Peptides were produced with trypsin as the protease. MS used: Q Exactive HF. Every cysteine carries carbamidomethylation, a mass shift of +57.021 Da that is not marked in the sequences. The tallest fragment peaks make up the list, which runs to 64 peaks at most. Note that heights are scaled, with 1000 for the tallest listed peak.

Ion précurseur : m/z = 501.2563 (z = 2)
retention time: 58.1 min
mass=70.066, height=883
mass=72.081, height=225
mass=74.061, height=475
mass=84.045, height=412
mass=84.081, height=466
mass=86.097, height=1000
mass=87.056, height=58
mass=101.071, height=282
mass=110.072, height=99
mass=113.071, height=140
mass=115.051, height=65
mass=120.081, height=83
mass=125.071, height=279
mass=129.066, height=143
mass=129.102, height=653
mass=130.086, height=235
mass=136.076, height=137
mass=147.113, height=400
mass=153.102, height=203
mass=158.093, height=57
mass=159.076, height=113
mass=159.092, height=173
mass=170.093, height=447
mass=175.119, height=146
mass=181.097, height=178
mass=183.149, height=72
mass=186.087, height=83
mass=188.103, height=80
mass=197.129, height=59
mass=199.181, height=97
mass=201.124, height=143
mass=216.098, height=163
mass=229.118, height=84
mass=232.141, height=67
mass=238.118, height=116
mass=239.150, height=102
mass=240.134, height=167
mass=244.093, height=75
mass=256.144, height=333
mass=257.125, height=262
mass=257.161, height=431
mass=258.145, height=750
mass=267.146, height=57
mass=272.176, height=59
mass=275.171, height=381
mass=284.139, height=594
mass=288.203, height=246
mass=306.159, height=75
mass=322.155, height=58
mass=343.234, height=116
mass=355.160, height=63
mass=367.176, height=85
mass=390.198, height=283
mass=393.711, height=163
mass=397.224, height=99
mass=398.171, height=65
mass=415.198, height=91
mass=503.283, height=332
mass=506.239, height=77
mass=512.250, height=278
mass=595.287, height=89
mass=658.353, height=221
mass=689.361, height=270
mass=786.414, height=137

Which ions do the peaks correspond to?
147.113 y1, 275.171 y2, 390.198 y3, 503.283 y4, 689.361 y5, 786.414 y6, 393.711 y6^2, 115.051 b2, 216.098 b3, 129.102 y1-H2O, 130.086 y1-NH3, 257.161 y2-H2O, 258.145 y2-NH3, 87.056 a2, 188.103 a3, 397.224 int PWL, 415.198 int WLD, 512.250 int PWLD, 70.066 imm P, 74.061 imm T, 84.045 imm Q-NH3, 84.081 imm K-NH3, 86.097 imm L/I, 101.071 imm Q, 159.092 imm W

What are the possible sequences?
GGTPWLDQK, probability 0.99

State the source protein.
Putative peptidyl-prolyl cis-trans isomerase (SAV0954, Q99VD4), residues 148 to 156.

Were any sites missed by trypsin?
No missed cleavages.

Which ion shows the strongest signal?
The peak at m/z 86.097 comes from imm L/I, that is, the immonium ion of leucine or isoleucine.

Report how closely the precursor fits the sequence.
Calc. m/z 501.2562, error +0.3 ppm.